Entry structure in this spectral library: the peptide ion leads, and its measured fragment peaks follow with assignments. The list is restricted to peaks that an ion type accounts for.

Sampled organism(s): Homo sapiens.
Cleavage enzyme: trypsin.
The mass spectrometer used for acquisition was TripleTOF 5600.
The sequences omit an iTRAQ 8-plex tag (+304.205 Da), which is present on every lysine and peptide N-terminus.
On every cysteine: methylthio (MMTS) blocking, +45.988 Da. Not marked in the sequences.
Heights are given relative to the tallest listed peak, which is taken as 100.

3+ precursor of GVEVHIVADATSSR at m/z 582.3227
[110.072]=98 immonium H
[175.118]=31 y1
[245.129]=14 y2-NH3
[305.211]=45 whole tag
[362.234]=40 b1
[413.740]=40 b5++
[461.294]=38 b2
[470.276]=17 b6++
[521.270]=43 y5
[590.350]=71 b3
[689.408]=100 b4
[707.344]=43 y7
[806.406]=79 y8
Match probability: 99%

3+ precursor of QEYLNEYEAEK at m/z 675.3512
[136.075]=100 immonium Y
[405.268]=11 a1
[433.275]=58 b1
[451.311]=98 y1
[534.311]=12 a2
[562.314]=86 b2
[580.361]=36 y2
[634.359]=8 y3-NH3
[651.395]=58 y3
[725.380]=62 b3
[762.419]=12 y4-H2O
[780.451]=18 y4
[943.490]=11 y5
[952.501]=18 b5
[1081.525]=45 b6
Match probability: 99%

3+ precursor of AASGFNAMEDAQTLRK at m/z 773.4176
[305.209]=22 whole tag
[348.253]=11 a1
[376.247]=88 b1
[419.299]=7 a2
[447.283]=36 b2
[451.316]=23 y1
[516.311]=6 b3-H2O
[534.317]=12 b3
[573.320]=6 b4-H2O
[591.341]=17 b4
[738.397]=9 b5
[852.450]=12 b6
[923.485]=9 b7
[936.495]=13 y14++
[972.010]=11 y15++
[1020.647]=42 y6
[1135.674]=6 y7
[1264.727]=11 y8
[1298.575]=6 b10
[2318.244]=100 precursor
Match probability: 99%

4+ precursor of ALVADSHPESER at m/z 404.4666
[110.072]=34 immonium H
[175.120]=27 y1
[305.212]=20 whole tag
[376.249]=93 b1
[391.194]=10 y3
[411.162]=5 internal ADSH
[461.337]=9 a2
[489.331]=38 b2
[514.226]=7 y9++
[520.233]=6 y4
[600.260]=7 y5-NH3
[617.290]=100 y5
[754.358]=5 y6
[841.384]=10 y7
Match probability: 99%